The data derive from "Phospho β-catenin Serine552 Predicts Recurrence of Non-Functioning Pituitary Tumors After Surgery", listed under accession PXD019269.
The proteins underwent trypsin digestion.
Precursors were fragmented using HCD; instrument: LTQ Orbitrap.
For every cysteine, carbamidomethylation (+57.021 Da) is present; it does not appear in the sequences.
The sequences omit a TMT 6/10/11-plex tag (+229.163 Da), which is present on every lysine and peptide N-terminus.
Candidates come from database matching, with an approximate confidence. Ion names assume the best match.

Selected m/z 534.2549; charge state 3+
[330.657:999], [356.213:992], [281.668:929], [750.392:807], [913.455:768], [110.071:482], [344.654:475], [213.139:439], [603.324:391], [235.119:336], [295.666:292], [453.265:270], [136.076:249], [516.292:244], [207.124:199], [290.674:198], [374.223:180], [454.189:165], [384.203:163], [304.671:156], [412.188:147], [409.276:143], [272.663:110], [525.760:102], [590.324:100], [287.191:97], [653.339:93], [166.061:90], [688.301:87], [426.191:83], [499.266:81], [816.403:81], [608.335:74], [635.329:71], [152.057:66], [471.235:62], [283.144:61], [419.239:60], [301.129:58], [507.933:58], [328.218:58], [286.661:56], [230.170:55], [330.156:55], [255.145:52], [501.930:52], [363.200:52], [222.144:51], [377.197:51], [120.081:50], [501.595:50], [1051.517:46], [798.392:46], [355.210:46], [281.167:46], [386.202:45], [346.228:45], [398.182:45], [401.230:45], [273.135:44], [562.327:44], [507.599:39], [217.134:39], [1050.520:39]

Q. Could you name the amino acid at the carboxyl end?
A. Proline (P).

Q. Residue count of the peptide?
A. Residues: 11.

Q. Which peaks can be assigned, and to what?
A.
419.24 → y3
516.29 → y4
603.32 → y5
750.39 → y6
913.46 → y7
1050.52 → y8
525.76 → y8^2
287.19 → b1
454.19 → b2
688.30 → b4
344.65 → b4^2
255.15 → y2-NH3
401.23 → y3-H2O
499.27 → y4-NH3
356.21 → b2-H3PO4
453.27 → b3-H3PO4
590.32 → b4-H3PO4
295.67 → b4-H3PO4^2
377.20 → b5-H3PO4^2
501.60 → precursor-H3PO4^3
207.12 → internal PH-CO
235.12 → internal PH
273.14 → internal HY-CO
301.13 → internal HY
398.18 → internal PHY
110.07 → H immonium
120.08 → F immonium
136.08 → Y immonium
230.17 → tag ion
501.93 → precursor-H3PO4^3 13C
1051.52 → y8 13C

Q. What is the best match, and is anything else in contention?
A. GS(+79.97)PHYFSPFRP
Confidence: secure, 99%
Close rivals: none found

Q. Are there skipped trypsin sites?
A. There are none.